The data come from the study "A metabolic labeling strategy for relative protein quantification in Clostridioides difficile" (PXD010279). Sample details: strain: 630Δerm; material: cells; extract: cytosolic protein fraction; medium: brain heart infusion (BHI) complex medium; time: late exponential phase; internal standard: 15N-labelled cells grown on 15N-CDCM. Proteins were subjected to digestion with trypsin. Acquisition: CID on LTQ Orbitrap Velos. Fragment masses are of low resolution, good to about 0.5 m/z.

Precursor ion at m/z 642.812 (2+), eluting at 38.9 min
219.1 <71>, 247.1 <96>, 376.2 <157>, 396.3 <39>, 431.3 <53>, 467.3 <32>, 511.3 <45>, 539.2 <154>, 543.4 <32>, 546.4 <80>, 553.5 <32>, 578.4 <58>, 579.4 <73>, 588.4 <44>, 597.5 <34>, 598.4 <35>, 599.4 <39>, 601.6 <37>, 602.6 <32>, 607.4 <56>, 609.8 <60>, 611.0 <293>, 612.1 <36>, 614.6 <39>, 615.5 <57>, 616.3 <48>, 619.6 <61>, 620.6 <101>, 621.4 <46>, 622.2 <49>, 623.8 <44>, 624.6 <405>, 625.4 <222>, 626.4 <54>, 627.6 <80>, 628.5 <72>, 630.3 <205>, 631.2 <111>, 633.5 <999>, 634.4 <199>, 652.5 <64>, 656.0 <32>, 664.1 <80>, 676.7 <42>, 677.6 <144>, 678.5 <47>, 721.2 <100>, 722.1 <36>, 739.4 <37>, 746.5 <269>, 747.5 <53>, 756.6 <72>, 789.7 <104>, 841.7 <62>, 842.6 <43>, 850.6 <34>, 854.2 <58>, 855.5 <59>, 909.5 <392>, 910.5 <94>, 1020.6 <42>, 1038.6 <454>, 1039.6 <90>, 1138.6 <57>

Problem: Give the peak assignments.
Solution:
y4	431.3
y5 +D	546.4
y6 +S	633.5
y7 +L	746.5
y8 +Y	909.5
y9 +E	1038.6
b2 +M(ox)V	247.1
b3 +E	376.2
b4 +Y	539.2
b5 +L	652.5
b6 +S	739.4
b10	1138.6
y9-18	1020.6
a2	219.1
a4	511.3
y6 13C	634.4
y7 13C	747.5
y8 13C	910.5
y9 13C	1039.6

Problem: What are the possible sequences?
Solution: M(ox)VEYLSDGNIK, 99%

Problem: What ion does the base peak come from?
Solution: m/z 633.5: y6, the last 6 residues (SDGNIK), charge 1+.

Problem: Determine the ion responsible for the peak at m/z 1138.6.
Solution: Ion: b10. m/z: 1138.6. Corresponds to the first 10 residues (MVEYLSDGNI), charge 1+.

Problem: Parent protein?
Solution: Aminotransferase (CD630_10700, Q18AR9), residues 154 to 164.